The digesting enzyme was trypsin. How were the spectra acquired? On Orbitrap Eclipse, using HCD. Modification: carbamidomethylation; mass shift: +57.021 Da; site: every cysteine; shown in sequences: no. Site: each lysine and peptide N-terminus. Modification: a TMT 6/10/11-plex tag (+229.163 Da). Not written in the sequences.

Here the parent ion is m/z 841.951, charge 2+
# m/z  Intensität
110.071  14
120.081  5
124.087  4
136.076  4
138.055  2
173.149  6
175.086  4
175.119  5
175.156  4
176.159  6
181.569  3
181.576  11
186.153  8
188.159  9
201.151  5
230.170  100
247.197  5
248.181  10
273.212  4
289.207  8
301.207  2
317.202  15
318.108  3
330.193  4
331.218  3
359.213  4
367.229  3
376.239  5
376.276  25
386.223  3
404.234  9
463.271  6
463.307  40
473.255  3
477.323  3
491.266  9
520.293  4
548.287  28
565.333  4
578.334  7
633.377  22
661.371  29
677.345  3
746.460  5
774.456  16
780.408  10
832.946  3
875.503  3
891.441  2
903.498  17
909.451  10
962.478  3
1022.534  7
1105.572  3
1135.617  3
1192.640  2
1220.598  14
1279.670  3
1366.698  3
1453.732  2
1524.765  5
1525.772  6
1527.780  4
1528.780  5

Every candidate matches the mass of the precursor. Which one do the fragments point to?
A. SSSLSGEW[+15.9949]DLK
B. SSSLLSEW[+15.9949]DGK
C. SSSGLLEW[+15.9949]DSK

Answer: C (SSSGLLEW[+15.9949]DSK).

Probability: 90%
Interpreted peaks:
whole tag: 230.17
a1: 289.21
b1: 317.20
W[+15.9949]D internal: 318.11
a2: 376.24
y1: 376.28
b2-H2O: 386.22
b2: 404.23
a3: 463.27
y2: 463.31
b3-H2O: 473.26
b3: 491.27
a4: 520.29
b4: 548.29
y3: 578.33
a5: 633.38
b5: 661.37
a6: 746.46
b6: 774.46
y4: 780.41
prec-H2O++: 832.95
a7: 875.50
y5-H2O: 891.44
b7: 903.50
y5: 909.45
y6: 1022.53
b8: 1105.57
y7: 1135.62
y8: 1192.64
b9: 1220.60
y9: 1279.67
y10: 1366.70